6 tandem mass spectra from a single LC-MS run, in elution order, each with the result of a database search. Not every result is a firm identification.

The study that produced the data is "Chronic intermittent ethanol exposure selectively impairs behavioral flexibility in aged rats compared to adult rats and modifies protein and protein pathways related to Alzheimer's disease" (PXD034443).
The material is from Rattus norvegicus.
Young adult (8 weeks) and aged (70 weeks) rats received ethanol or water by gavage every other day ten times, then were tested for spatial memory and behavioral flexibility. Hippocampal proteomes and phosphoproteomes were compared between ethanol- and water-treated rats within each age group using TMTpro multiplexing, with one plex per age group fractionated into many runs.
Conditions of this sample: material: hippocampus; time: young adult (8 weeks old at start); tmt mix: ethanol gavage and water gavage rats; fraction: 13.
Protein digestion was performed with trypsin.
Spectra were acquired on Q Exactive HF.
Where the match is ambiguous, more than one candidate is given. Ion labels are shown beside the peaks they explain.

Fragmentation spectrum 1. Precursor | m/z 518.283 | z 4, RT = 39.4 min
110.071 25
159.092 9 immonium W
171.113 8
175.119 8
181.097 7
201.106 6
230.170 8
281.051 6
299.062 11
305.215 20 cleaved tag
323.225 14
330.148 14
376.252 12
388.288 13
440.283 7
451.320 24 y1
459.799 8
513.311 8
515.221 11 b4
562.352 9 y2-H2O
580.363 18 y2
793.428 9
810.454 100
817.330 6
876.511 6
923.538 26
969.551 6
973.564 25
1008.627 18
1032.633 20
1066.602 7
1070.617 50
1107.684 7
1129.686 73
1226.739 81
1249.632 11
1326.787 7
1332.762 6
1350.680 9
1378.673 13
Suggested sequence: RDENWDK[TMTpro]EIEK[TMTpro] (fair)

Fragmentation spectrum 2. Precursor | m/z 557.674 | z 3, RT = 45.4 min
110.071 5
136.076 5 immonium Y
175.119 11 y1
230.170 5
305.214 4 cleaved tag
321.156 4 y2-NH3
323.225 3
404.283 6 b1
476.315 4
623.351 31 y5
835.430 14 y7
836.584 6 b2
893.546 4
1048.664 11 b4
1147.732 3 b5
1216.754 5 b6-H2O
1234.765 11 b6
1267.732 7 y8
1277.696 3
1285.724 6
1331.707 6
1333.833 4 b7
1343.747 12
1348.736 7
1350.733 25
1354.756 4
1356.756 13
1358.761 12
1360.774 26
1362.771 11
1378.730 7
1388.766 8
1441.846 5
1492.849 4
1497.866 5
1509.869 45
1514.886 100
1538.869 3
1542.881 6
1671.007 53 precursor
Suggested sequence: [TMTpro]-VK[TMTpro]PDVSVYR (firm)
Modifications: a TMTpro tag on the N-terminus and a TMTpro tag on K2; Elemental formula: C64[13C]14H129N15[15N]4O20

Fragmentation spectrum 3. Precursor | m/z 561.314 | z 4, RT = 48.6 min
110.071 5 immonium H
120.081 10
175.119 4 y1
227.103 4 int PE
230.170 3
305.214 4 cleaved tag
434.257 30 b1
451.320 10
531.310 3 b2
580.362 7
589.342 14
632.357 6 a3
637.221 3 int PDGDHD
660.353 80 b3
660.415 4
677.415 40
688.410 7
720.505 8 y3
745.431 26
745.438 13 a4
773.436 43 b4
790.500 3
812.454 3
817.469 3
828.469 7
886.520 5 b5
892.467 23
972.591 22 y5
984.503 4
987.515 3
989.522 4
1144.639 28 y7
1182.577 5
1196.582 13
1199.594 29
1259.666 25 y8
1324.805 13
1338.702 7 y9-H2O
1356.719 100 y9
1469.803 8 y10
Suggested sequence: [TMTpro]-EPEILPDGDHDLK[TMTpro]R (firm)
Modifications: a TMTpro tag on the N-terminus and a TMTpro tag on K13; Elemental formula: C86[13C]14H162N22[15N]4O31

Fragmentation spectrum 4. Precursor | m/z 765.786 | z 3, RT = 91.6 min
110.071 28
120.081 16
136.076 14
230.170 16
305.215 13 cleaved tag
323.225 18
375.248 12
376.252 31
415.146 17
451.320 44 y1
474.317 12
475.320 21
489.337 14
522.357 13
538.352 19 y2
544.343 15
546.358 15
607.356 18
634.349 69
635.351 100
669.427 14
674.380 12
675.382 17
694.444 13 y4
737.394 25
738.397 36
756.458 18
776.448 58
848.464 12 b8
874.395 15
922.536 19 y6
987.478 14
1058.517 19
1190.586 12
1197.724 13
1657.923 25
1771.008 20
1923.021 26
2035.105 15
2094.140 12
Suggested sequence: QLGPPVQQIILVSPMGVSK[TMTpro] (good)
Modifications: a TMTpro tag on K19; Elemental formula: C98[13C]7H180N24[15N]2O28S

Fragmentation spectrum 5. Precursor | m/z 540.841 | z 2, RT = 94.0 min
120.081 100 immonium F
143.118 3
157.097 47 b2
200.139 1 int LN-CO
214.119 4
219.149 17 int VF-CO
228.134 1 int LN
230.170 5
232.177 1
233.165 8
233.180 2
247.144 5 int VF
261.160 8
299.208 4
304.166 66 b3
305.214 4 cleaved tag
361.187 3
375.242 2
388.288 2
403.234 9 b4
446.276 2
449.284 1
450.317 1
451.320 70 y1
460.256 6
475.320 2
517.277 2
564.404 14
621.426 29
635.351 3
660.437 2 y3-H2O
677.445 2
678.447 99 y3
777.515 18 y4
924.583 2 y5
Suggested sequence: GVFVLNK[TMTpro] (fair); or GVFVNLK[TMTpro] (speculative)
The order of two neighbouring residues is in doubt.

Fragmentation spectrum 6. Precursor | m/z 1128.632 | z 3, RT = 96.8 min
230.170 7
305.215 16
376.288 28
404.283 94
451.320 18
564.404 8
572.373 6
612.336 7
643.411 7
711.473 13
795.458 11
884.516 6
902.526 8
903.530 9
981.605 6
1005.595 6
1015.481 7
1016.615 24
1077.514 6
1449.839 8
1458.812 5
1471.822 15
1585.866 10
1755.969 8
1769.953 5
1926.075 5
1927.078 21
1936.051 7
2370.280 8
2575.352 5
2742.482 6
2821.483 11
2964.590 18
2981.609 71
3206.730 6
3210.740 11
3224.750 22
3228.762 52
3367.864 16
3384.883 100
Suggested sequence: no reliable match